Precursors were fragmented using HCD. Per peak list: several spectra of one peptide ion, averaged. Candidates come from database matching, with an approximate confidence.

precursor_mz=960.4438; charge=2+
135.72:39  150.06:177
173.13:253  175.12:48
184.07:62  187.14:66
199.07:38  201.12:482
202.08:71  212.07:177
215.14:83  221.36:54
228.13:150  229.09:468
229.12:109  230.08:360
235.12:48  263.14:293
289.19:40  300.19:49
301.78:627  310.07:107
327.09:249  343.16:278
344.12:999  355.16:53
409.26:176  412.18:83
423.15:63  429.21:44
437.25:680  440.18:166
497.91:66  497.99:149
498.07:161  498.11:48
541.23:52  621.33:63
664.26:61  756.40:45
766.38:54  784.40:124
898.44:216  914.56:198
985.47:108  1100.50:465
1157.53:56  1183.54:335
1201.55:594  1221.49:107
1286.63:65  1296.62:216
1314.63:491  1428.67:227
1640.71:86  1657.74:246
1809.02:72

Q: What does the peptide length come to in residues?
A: 17 amino acid residues.

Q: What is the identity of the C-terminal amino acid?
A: M = methionine.

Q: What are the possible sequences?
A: SIVHPSYNSN(+0.98)TLNNDIM
Match probability: 99%

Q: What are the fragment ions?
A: 150.06 is y1, 173.13 is a2, 184.07 is NS-H2O internal, 187.14 is TL-CO internal, 201.12 is b2, 202.08 is NS internal, 215.14 is TL internal, 228.13 is LN internal, 229.09 is NN internal, 229.12 is DI internal, 230.08 is ND internal, 235.12 is HP internal, 263.14 is y2, 300.19 is b3, 343.16 is NDI internal, 344.12 is NND internal, 409.26 is a4, 437.25 is b4, 621.33 is b6, 664.26 is PSYNSN(+0.98) internal, 756.40 is a7, 766.38 is b7-H2O, 784.40 is b7, 898.44 is b8, 985.47 is b9, 1100.50 is b10, 1183.54 is b11-H2O, 1201.55 is b11, 1286.63 is a12, 1296.62 is b12-H2O, 1314.63 is b12, 1428.67 is b13, 1640.71 is b15-NH3, 1657.74 is b15

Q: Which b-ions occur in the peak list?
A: b2, b3, b4, b6, b7, b8, b9, b10, b11, b12, b13 and b15.

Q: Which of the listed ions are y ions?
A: y1 and y2.